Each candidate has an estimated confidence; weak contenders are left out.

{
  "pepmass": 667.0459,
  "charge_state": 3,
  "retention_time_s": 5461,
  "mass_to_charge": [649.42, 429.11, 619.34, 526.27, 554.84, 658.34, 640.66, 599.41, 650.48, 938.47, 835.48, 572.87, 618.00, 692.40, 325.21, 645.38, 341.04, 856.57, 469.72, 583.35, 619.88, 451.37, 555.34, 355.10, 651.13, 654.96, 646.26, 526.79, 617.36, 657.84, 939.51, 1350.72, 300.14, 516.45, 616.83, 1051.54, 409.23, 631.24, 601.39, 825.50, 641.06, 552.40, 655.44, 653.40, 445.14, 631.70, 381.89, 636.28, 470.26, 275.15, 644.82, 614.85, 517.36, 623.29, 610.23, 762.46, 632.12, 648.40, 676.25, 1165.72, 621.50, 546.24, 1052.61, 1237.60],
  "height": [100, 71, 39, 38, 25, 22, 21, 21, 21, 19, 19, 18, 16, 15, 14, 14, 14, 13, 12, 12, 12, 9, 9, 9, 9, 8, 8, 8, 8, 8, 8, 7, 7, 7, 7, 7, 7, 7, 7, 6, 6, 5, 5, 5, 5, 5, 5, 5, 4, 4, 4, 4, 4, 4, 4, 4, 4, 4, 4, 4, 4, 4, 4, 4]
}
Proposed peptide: [TMTpro]-EDFEILGELPTK[TMTpro]
ID confidence: 99%
Modified residues: a TMTpro tag on the N-terminus and a TMTpro tag on K12
Formula: C79[13C]14H149N15[15N]4O28
Calculated monoisotopic mass: 1998.1171 Da
Mass error: -0.6 ppm
Bond coverage: 8 of 11
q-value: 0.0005
From protein: Alanine--tRNA ligase (alaS, A0A291Q3J4)
Protein's organism: Streptomyces formicae
Neutral mass: 1998.116 Da
Stretches of unproven order: E1-E4
Assignments:
ion	m/z
y3²⁺	325.21
y4²⁺	381.89
y1	451.37
b5²⁺	469.72
b6²⁺	526.27
y2	552.40
b7²⁺	554.84
b8²⁺	619.34
y3	649.42
y3+i	650.48
y4	762.46
b4	825.50
b5	938.47
b5+i	939.51
b6	1051.54
b6+i	1052.61
b8	1237.60
b9	1350.72

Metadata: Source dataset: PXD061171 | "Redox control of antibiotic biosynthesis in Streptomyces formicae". Species sampled: Streptomyces formicae. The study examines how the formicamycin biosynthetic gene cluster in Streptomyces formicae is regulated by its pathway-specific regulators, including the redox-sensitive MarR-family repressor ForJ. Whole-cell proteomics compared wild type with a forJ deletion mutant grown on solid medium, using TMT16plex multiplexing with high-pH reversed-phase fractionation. Sample details: material: whole-cell biomass; medium: SFM agar; time: 5 days growth. Digestion of the proteins employed trypsin. Instrument and fragmentation method: Orbitrap Eclipse, CID. Fragments were measured at unit resolution, so match them within 0.5 m/z.